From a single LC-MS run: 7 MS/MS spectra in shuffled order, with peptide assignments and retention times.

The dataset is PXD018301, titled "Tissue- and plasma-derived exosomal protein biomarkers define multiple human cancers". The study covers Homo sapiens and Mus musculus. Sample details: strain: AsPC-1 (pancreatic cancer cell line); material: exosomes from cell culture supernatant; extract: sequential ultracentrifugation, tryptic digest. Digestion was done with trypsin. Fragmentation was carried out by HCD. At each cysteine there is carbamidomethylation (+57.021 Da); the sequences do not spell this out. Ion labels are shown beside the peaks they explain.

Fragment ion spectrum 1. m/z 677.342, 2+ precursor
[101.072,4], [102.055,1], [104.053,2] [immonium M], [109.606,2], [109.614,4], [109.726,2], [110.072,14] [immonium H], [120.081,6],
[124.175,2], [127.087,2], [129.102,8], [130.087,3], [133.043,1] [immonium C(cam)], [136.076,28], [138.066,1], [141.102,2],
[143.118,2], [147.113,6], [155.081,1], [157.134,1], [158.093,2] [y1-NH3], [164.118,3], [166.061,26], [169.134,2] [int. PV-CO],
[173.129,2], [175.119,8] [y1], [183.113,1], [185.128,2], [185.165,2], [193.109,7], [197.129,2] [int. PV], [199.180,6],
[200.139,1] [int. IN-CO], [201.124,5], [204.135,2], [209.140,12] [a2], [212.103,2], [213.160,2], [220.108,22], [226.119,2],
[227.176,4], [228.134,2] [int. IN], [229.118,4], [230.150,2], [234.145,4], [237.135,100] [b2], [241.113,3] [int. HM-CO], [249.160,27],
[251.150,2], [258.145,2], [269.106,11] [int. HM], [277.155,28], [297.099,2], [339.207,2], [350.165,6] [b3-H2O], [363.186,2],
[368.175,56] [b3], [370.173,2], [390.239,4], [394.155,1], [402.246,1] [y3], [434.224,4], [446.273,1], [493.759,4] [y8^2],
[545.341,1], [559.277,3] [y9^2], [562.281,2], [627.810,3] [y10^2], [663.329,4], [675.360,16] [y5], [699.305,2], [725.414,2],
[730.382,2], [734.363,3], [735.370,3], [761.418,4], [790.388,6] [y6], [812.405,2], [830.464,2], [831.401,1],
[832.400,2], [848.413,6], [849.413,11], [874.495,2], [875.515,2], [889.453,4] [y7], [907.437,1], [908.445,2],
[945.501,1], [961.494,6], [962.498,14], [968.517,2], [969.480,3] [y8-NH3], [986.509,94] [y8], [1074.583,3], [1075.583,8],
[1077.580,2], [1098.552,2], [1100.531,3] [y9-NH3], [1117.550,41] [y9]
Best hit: VHMPVDCINIR
Match probability: 0.99
Lower-ranked matches: none in contention
Probably mixed in: YLILNATQAESK, 2+, precursor 675.87. Ions: y1 at 147.113, y2 at 234.145, b2 at 277.155, y3 at 363.186, b3 at 390.239, y4 at 434.224, y5 at 562.281, y6 at 663.329, y7 at 734.363, y8 at 848.413, y9 at 961.494, y10 at 1074.583
Retention time: 40.1 min

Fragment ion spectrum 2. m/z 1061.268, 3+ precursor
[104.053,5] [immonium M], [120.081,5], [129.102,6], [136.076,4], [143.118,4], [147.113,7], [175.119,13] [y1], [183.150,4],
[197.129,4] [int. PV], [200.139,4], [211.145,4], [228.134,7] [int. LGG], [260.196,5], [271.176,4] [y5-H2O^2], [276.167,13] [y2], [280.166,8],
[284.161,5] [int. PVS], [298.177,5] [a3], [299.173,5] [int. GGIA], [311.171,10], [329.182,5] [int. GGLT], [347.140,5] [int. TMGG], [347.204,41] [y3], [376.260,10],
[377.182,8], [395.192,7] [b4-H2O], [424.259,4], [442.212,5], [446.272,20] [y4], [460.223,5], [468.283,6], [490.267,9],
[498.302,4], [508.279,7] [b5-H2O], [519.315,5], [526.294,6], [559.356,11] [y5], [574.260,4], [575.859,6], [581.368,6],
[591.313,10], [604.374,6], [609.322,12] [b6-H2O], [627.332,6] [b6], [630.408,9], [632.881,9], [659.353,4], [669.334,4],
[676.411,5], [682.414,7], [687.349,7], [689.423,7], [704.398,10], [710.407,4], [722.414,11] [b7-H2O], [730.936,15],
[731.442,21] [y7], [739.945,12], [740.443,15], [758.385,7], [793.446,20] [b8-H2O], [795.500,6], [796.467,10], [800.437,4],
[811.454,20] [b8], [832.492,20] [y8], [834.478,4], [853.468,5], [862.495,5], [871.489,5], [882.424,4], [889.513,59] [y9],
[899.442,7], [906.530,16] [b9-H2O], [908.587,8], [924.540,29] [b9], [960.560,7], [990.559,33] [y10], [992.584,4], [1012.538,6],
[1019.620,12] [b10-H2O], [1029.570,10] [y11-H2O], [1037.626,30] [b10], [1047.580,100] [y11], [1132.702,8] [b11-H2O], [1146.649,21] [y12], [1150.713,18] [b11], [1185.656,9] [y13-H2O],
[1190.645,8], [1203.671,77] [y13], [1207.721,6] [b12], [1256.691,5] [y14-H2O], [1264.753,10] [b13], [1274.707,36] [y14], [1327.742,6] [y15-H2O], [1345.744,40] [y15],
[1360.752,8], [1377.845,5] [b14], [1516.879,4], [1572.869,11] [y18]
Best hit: EPVSLTLALLLGGLTMGGIAAGVGTGTTALVATR
Match probability: 0.99
Lower-ranked matches: none in contention
Retention time: 114.7 min

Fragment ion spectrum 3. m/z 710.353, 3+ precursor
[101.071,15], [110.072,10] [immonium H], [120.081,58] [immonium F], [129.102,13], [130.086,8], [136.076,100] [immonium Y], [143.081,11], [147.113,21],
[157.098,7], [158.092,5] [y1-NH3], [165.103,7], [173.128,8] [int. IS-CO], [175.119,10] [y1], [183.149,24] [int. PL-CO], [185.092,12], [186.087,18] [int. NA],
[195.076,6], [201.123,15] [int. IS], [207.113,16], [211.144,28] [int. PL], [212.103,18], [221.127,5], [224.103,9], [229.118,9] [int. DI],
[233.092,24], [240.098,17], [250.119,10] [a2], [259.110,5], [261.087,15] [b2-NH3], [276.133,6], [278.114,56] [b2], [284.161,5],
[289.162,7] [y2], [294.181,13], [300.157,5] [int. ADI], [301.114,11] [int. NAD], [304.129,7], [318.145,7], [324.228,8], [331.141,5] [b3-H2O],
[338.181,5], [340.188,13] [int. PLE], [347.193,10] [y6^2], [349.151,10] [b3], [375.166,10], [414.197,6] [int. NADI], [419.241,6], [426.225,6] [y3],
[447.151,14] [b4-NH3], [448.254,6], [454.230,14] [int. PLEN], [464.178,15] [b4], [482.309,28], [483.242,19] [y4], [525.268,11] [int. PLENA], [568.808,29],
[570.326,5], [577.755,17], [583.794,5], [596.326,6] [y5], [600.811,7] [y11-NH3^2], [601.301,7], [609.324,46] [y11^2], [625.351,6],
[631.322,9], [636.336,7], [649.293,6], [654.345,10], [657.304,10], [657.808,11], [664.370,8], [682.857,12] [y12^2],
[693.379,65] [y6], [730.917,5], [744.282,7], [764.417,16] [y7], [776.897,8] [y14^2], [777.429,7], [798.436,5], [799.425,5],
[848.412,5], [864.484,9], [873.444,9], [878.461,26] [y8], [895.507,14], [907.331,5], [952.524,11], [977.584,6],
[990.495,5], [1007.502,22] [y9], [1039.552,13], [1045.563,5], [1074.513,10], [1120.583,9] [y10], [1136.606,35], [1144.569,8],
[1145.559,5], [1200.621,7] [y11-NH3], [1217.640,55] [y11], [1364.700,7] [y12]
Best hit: YNADISTFPLENAPIGHNR
Match probability: 0.99
Lower-ranked matches: none in contention
Retention time: 48.9 min

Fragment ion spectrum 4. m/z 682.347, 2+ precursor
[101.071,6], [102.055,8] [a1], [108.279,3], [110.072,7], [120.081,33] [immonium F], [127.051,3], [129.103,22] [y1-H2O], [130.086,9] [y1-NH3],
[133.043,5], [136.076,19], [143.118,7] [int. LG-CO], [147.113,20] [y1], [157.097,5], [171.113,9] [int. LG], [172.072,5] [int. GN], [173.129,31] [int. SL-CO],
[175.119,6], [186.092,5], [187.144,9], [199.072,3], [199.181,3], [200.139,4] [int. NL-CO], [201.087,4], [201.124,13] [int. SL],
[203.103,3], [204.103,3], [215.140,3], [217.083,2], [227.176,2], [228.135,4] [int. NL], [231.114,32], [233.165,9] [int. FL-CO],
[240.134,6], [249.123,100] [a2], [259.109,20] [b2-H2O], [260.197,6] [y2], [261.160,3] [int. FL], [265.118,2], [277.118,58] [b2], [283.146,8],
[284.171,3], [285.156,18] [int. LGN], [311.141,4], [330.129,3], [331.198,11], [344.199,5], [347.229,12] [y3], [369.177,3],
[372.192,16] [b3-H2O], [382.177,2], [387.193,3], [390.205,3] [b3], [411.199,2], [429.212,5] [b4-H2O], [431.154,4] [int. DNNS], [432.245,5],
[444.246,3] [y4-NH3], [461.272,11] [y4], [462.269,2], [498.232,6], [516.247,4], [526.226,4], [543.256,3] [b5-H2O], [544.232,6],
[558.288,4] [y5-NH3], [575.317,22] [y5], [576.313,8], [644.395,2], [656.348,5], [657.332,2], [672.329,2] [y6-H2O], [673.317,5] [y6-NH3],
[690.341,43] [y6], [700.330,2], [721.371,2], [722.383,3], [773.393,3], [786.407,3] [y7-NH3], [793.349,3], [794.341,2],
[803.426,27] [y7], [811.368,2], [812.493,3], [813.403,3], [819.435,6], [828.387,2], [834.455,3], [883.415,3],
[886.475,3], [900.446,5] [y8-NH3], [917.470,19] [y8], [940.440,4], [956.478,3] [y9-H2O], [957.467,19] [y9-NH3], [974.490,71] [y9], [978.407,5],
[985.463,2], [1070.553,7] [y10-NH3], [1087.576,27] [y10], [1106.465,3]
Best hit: EFLGNLDNNSLK
Match probability: 0.99
Lower-ranked matches: none in contention
Retention time: 44.9 min

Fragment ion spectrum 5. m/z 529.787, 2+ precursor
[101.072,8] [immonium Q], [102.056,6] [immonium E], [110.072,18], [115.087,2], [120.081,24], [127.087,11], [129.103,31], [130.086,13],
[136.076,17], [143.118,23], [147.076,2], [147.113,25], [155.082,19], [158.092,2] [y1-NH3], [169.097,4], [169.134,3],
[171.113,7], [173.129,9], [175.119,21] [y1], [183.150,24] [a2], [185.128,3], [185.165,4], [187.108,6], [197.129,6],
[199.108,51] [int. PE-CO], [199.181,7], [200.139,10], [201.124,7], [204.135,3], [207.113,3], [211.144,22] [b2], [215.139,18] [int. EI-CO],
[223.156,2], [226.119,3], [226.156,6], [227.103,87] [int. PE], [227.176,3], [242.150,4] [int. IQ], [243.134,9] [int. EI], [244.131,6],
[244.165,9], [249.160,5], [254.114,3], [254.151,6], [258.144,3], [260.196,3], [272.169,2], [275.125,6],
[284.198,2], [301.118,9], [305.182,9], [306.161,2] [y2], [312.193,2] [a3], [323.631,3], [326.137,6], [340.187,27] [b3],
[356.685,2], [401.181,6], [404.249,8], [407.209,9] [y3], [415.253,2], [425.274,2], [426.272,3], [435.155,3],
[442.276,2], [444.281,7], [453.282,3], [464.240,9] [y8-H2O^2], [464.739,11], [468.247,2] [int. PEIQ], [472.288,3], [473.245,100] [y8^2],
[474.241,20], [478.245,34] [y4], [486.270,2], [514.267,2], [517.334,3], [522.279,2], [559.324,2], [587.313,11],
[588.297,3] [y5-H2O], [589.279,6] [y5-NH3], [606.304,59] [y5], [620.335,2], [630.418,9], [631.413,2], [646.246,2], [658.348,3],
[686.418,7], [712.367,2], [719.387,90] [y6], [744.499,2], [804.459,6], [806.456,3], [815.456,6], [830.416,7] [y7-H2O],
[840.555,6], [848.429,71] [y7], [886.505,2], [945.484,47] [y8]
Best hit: IPEIQATMR
Match probability: 0.99
Lower-ranked matches: none in contention
Retention time: 35.8 min

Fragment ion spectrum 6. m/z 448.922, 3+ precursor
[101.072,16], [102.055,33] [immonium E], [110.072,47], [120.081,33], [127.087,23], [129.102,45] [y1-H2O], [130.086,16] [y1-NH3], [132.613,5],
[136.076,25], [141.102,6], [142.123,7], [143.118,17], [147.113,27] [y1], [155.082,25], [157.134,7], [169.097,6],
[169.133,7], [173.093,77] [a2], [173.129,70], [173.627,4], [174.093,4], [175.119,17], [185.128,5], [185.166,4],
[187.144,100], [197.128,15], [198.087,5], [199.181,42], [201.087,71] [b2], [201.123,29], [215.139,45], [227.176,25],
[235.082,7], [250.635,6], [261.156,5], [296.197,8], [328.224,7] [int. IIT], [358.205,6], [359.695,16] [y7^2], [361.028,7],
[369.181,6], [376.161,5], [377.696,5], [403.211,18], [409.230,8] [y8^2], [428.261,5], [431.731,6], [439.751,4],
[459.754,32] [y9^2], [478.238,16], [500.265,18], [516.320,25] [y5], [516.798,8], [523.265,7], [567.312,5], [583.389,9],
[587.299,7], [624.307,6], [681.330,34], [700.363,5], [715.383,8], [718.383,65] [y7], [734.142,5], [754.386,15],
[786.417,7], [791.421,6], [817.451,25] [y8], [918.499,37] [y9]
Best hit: AEIITVSDGRGVK
Match probability: 0.99
Lower-ranked matches: none in contention
Retention time: 29.2 min

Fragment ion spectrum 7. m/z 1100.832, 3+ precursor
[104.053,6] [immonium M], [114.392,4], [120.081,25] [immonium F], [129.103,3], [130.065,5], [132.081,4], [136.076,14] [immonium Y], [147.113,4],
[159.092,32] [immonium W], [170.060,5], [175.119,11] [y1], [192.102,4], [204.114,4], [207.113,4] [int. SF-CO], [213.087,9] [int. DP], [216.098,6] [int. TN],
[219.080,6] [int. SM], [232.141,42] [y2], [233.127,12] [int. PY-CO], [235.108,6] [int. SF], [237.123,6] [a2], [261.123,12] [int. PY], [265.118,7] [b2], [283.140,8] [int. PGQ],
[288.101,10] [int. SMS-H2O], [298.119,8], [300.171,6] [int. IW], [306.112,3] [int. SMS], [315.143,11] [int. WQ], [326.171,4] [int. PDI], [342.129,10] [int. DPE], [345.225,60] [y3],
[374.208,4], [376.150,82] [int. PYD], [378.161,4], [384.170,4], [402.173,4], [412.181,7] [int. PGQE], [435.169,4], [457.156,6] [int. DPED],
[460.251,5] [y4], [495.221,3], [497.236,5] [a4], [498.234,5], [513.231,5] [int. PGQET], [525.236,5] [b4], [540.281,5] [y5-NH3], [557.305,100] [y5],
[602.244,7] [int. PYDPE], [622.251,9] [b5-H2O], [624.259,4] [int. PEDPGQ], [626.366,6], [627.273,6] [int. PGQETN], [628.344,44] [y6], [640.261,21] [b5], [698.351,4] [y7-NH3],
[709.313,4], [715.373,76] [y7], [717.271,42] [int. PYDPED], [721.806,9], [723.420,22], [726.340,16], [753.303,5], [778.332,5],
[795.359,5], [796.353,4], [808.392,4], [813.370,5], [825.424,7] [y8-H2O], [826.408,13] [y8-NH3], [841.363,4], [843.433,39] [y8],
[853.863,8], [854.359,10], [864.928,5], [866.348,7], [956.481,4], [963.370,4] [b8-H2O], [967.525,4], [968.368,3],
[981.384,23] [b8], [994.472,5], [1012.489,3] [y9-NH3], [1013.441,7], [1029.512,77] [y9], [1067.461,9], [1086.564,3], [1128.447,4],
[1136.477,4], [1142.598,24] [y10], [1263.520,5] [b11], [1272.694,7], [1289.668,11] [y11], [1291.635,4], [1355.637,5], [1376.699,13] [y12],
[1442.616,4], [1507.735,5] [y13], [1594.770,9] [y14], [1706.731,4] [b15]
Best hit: YTPYDPEDPGQETNVSMSFIWQSAPDIGR
Match probability: 0.99
Lower-ranked matches: none in contention
Retention time: 72.3 min